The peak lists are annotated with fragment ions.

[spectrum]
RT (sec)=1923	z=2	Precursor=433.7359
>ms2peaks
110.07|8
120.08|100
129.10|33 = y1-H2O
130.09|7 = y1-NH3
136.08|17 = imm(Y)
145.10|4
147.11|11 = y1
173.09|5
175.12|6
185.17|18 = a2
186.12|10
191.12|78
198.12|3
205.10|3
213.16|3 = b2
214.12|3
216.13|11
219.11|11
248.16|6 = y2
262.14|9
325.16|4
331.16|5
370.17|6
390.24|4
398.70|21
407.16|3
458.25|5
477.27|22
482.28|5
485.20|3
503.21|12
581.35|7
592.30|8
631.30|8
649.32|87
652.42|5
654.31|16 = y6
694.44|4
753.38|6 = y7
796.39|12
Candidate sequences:
1. IVGGYETK, probable
Modified residues: none
Theoretical neutral mass: 865.4545 Da
Cleavages seen: 4 of 7
Organism: Bombyx mori
Order not shown by the fragments: G3-E6

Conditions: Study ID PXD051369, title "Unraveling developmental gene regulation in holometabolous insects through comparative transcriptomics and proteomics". Sampled organism(s): Bombyx mori. Proteolysis: trypsin. The instrument was Orbitrap Exploris 480, and the fragmentation method was HCD.